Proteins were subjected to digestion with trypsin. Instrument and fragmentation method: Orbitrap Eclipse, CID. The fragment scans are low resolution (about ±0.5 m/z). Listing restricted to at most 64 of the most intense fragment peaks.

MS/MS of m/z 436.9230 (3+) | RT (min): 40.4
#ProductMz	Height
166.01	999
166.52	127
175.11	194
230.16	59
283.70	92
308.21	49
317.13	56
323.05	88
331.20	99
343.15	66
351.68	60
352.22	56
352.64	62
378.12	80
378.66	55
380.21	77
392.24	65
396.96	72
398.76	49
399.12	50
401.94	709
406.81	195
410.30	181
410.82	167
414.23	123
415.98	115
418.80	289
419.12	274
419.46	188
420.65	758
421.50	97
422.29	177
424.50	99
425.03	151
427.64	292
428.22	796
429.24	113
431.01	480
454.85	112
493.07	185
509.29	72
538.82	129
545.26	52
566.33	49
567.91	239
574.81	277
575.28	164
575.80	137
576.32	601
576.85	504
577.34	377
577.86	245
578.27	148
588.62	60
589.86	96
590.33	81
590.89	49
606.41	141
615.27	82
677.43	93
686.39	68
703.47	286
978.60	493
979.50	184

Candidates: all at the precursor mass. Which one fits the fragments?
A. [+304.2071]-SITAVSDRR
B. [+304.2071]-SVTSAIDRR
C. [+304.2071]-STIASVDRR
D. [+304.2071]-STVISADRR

The answer is C. Matches among the b and y ions: 11 for A, 6 for B, 13 for C and 7 for D.

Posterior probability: 99%
Annotation:
* 166.01 = y2(2+)
* 175.11 = y1
* 331.20 = y2
* 352.22 = y6(2+)
* 392.24 = b1
* 428.22 = y3-H2O
* 429.24 = y3-H2O 13C
* 431.01 = parent-H2O(3+)
* 545.26 = y4
* 567.91 = b8(2+)
* 606.41 = b3
* 677.43 = b4
* 686.39 = y6-NH3
* 703.47 = y6
* 978.60 = b7
* 979.50 = b7 13C